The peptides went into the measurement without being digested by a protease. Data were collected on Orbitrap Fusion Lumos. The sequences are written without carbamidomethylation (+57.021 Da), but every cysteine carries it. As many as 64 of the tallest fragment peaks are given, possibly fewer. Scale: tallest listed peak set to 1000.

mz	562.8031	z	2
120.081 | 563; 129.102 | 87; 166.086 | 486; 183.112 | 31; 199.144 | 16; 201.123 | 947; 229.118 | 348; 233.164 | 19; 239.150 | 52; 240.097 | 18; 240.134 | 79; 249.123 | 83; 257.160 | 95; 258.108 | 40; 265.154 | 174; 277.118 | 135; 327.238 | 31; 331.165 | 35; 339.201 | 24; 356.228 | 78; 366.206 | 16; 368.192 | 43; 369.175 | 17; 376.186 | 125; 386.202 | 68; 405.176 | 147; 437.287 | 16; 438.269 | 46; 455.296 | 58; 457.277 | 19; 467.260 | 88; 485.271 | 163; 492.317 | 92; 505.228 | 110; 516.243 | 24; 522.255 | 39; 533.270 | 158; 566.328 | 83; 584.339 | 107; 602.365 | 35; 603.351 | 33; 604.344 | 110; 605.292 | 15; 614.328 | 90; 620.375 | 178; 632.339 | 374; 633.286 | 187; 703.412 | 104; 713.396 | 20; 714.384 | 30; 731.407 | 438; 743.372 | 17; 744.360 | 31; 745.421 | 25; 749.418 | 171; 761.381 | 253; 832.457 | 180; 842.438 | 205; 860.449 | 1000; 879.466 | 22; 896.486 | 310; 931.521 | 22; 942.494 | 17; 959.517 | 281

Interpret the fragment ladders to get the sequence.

At charge 2+, a precursor m/z of 562.8031 gives a neutral mass of 1123.592 Da.

y series, read from the C-terminus, beginning at water plus a proton (19.018):
y1 166.086: +147.068 = F
y2 265.154: +99.068 = V
y4 492.317: +227.163 = a gap that fits K + V (order open)
y5 620.375: +128.058 = Q
y6 749.418: +129.043 = E
y7 896.486: +147.068 = F
MH+ - last y ion: 228.11 = a gap that fits D + L/I, or E + V, or M + P (order open)

The b series is read from the N-terminus and starts from a proton (1.007):
b2 229.118: +228.111 = a gap that fits D + L/I, or E + V, or M + P (order open)
b3 376.186: +147.068 = F
b4 505.228: +129.042 = E
b5 633.286: +128.058 = Q
b6 761.381: +128.095 = K
b7 860.449: +99.068 = V
b8 959.517: +99.068 = V
Spacing between the final b ion and MH+ minus water: 147.07 = F

Putting the steps together: (228.111 Da)FEQKVVF. This is not a full sequence.

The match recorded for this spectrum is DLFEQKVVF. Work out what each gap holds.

228.111 = DL (calculated 228.111)
Calculated mass 1123.591 Da; observed 1123.592 Da.

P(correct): 99%
Peaks accounted for:
y1: 166.086
y2: 265.154
y4: 492.317
y5: 620.375
y6: 749.418
y7: 896.486
b2: 229.118
b3: 376.186
b4: 505.228
b5: 633.286
b6: 761.381
b7: 860.449
b8: 959.517
y5-NH3: 603.351
y6-H2O: 731.407
y6-H2O^2: 366.206
y7-NH3: 879.466
b6-H2O: 743.372
b6-NH3: 744.360
b7-H2O: 842.438
b8-NH3: 942.494
a2: 201.123
a5: 605.292
a7: 832.457
a8: 931.521
internal VV: 199.144
internal EQ-H2O: 240.097
internal FE-CO: 249.123
internal QK: 257.160
internal EQ: 258.108
internal FE: 277.118
internal KVV: 327.238
internal QKV: 356.228
internal EQK-H2O: 368.192
internal EQK: 386.202
internal FEQ: 405.176
internal QKVV: 455.296
internal EQKV: 485.271
internal FEQK: 533.270
immonium F: 120.081